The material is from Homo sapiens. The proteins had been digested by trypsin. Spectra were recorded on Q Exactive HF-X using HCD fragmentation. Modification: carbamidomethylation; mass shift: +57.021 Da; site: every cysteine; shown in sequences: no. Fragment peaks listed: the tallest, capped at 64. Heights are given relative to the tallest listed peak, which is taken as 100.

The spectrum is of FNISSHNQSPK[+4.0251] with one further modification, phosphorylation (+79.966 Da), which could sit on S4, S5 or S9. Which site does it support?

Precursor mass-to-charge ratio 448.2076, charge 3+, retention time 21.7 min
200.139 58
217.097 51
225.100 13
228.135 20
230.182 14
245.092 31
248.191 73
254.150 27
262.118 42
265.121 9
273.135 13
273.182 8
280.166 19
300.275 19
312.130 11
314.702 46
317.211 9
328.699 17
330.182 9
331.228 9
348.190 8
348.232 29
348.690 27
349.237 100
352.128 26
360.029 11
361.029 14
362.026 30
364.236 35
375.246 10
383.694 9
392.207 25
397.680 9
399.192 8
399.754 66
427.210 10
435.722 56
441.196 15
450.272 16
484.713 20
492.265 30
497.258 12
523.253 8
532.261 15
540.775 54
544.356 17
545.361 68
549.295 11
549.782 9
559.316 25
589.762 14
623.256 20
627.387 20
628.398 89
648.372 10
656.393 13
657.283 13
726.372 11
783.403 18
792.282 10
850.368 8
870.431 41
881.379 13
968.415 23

The modification is assigned to S9: FNISSHNQS[+79.9663]PK[+4.0251]. S9 fits y6^2 at 397.680 and y5 at 657.283; the alternative, S5, fails to. The ions y7^2 at 441.196, y5 at 657.283 and y7 at 881.379 fit S9 and not S4.

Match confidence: 99%
Peak labels: {"y2": 248.191, "y5": 657.283, "y6^2": 397.680, "y7": 881.379, "y7^2": 441.196, "y8": 968.415, "y8^2": 484.713, "b2": 262.118, "y2-H2O": 230.182, "y3-H3PO4": 317.211, "y5-H3PO4": 559.316, "y5-H3PO4^2": 280.166, "y6-H3PO4^2": 348.690, "y7-H3PO4": 783.403, "y7-H3PO4^2": 392.207, "y8-H3PO4": 870.431, "y8-H3PO4^2": 435.722, "y9-H3PO4^2": 492.265, "y10-H3PO4^2": 549.295, "y10-NH3^2": 589.762, "b2-NH3": 245.092, "SSH internal": 312.130}